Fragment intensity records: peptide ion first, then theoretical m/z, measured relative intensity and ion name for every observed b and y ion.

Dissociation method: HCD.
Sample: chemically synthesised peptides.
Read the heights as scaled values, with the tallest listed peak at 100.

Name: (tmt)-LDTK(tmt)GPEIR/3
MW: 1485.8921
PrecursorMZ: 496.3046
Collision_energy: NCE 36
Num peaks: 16
175.119 29 y_1
288.203 62 y_2
343.254 7 b_1
417.246 2 y_3
458.281 28 b_2
458.797 11 b_4++
464.793 2 y_6++
487.308 33 b_5++
514.298 5 y_4
515.316 33 y_7++
535.834 5 b_6++
559.329 4 b_3
571.320 7 y_5
572.830 11 y_8++
600.355 100 b_7++
656.897 18 b_8++

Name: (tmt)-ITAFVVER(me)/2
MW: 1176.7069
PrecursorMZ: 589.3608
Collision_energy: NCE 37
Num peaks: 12
189.135 100 y_1
318.177 5 y_2
343.254 33 b_1
417.246 4 y_3
444.302 13 b_2
515.339 23 b_3
662.407 42 b_4
734.420 8 y_6
761.476 36 b_5
835.467 30 y_7
860.544 14 b_6
989.587 10 b_7

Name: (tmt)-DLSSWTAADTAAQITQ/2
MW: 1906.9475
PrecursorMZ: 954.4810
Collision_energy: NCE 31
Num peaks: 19
147.076 41 y_1
248.124 100 y_2
345.197 11 b_1
361.208 17 y_3
458.281 9 b_2
489.267 4 y_4
545.313 13 b_3
560.304 3 y_5
632.345 20 b_4
818.425 42 b_5
919.472 55 b_6
990.509 55 b_7
1061.547 50 b_8
1176.573 42 b_9
1277.621 21 b_10
1348.658 26 b_11
1419.695 32 b_12
1547.754 23 b_13
1660.838 7 b_14

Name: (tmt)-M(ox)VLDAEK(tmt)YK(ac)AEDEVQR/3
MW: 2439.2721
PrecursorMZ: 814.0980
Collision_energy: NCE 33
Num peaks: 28
175.119 49 y_1
303.178 6 y_2
377.206 16 b_1
402.246 29 y_3
476.274 7 b_2
531.289 85 y_4
589.358 5 b_3
631.365 11 b_7++
646.315 18 y_5
704.385 21 b_4
712.897 10 b_8++
768.915 31 y_10++
775.358 7 y_6
797.949 16 b_9++
833.468 13 b_10++
846.395 21 y_7
868.954 100 y_12++
897.989 6 b_11++
904.465 5 b_6
926.468 10 y_13++
955.503 21 b_12++
983.010 15 y_14++
1016.501 13 y_8
1020.024 13 b_13++
1032.544 19 y_15++
1069.558 7 b_14++
1133.588 7 b_15++
1179.564 8 y_9

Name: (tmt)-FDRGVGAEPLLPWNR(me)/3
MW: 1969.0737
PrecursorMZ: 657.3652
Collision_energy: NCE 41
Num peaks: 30
189.135 55 y_1
293.658 6 y_4++
303.178 10 y_2
324.687 11 b_3++
353.198 4 b_4++
377.239 31 b_1
402.732 3 b_5++
431.243 9 b_6++
455.269 2 y_7++
466.761 19 b_7++
489.257 12 y_3
492.266 100 b_2
531.282 72 b_8++
579.809 73 b_9++
586.310 100 y_4
636.351 43 b_10++
692.893 10 b_11++
699.394 27 y_5
739.915 5 y_13++
812.478 14 y_6
861.478 2 b_6
891.480 5 b_14++
909.531 51 y_7
932.515 4 b_7
1038.573 5 y_8
1061.558 13 b_8
1109.610 3 y_9
1166.632 5 y_10
1271.695 4 b_10
1322.722 4 y_12

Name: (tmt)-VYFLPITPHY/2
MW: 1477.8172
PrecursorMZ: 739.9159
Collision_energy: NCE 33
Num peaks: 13
319.140 46 y_2
329.239 13 b_1
416.193 87 y_3
492.302 13 b_2
517.241 7 y_4
639.370 35 b_3
649.379 11 b_9++
727.377 8 y_6
752.454 100 b_4
849.507 6 b_5
962.591 23 b_6
1063.639 37 b_7
1150.593 2 y_9

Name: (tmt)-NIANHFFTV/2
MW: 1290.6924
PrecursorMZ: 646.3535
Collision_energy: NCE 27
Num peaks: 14
110.071 6 imm. H
219.134 5 y_2
344.213 1 b_1
366.202 3 y_3
390.222 77 b_5++
457.297 2 b_2
463.756 100 b_6++
513.271 2 y_4
537.290 82 b_7++
587.814 39 b_8++
642.377 17 b_4
650.330 3 y_5
779.436 18 b_5
926.505 6 b_6

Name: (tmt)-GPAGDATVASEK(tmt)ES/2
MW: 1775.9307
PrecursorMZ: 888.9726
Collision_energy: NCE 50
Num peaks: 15
287.192 78 b_1
384.244 13 b_2
455.282 24 b_3
512.303 14 b_4
592.350 12 y_3
627.330 100 b_5
698.367 26 b_6
721.393 4 y_4
799.415 25 b_7
808.425 5 y_5
879.462 5 y_6
898.483 9 b_8
969.520 3 b_9
1056.552 2 b_10
1185.595 1 b_11

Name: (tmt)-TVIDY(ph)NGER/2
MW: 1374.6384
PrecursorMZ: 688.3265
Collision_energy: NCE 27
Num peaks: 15
175.119 77 y_1
304.162 24 y_2
331.218 43 b_1
361.183 10 y_3
430.286 53 b_2
543.370 23 b_3
658.397 100 b_4
718.256 88 y_5
833.283 12 y_6
901.427 5 b_5
946.367 23 y_7
1015.470 7 b_6
1045.435 12 y_8
1072.491 10 b_7
1201.534 21 b_8

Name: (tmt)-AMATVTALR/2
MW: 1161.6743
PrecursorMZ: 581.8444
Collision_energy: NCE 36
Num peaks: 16
175.119 100 y_1
288.203 6 y_2
301.207 35 b_1
359.240 4 y_3
432.248 24 b_2
460.288 5 y_4
503.285 23 b_3
559.356 8 y_5
604.333 38 b_4
660.404 11 y_6
703.401 32 b_5
731.441 21 y_7
804.449 29 b_6
862.482 29 y_8
875.486 36 b_7
988.570 16 b_8

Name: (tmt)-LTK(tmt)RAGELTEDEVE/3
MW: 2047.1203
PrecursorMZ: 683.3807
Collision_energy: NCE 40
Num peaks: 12
148.060 51 y_1
247.129 19 y_2
343.254 6 b_1
444.302 1 b_2
479.334 6 b_4++
514.853 1 b_5++
607.885 16 b_7++
664.427 4 b_8++
714.951 4 b_9++
779.472 12 b_10++
836.985 100 b_11++
901.507 18 b_12++

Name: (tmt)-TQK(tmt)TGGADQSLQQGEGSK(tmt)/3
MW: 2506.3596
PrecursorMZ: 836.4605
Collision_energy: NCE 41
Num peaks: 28
331.218 11 b_1
376.276 28 y_1
408.771 7 b_3++
459.295 12 b_4++
463.308 16 y_2
487.805 4 b_5++
516.316 8 b_6++
520.329 45 y_3
551.835 8 b_7++
609.348 100 b_8++
649.372 12 y_4
673.377 39 b_9++
706.393 49 y_5
716.893 37 b_10++
773.435 8 b_11++
816.534 3 b_3
834.452 14 y_6
837.465 6 b_12++
917.582 3 b_4
962.510 7 y_7
974.604 1 b_5
1031.625 2 b_6
1075.594 4 y_8
1102.662 2 b_7
1162.627 2 y_9
1217.689 8 b_8
1345.748 2 b_9
1432.780 2 b_10

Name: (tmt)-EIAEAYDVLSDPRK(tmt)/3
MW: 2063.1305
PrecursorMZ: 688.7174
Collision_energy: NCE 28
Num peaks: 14
315.218 100 y_3++
359.213 2 b_1
376.276 2 y_1
472.297 2 b_2
522.324 10 y_7++
543.334 1 b_3
629.430 2 y_3
672.377 2 b_4
696.888 2 y_10++
743.414 2 b_5
796.928 2 y_12++
853.470 2 y_13++
1021.504 4 b_7
1435.715 6 b_11